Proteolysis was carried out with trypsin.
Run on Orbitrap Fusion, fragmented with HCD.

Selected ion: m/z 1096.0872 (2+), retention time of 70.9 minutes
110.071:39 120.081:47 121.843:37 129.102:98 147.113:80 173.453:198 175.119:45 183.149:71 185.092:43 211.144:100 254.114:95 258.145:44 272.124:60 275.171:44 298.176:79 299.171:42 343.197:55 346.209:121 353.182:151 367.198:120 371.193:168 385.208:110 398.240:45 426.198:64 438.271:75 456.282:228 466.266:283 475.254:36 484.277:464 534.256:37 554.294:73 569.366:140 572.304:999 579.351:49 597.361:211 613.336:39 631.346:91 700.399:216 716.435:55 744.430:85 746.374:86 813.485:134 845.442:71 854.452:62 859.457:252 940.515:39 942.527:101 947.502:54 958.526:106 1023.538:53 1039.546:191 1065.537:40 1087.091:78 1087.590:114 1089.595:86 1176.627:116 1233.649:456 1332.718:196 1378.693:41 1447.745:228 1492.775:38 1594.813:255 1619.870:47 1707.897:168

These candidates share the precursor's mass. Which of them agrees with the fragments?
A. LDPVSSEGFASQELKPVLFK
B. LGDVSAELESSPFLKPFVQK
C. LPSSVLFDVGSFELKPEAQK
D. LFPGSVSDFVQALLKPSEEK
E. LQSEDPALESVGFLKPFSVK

C
Match counts for b and y ions: 2 for A, 4 for B, 28 for C, 4 for D and 2 for E.

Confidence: very high
Assignments:
147.113  y1
275.171  y2
346.209  y3
475.254  y4
572.304  y5
700.399  y6
813.485  y7
942.527  y8
1089.595  y9
1176.627  y10
1233.649  y11
1332.718  y12
1447.745  y13
1594.813  y14
1707.897  y15
854.452  y15++
947.502  y17++
1039.546  y19++
211.144  b2
298.176  b3
385.208  b4
484.277  b5
597.361  b6
744.430  b7
859.457  b8
958.526  b9
1378.693  b13
1619.870  b15
129.102  y1-H2O
258.145  y2-NH3
554.294  y5-H2O
845.442  y15-H2O++
367.198  b4-H2O
466.266  b5-H2O
579.351  b6-H2O
940.515  b9-H2O
183.149  a2
456.282  a5
569.366  a6
716.435  a7
1087.091  parent-H2O++
185.092  int. PS
254.114  int. PSS-H2O
272.124  int. PSS
371.193  int. PSSV
426.198  int. PEAQ
631.346  int. PSSVLF
120.081  F immonium
1087.590  parent-H2O++ 13C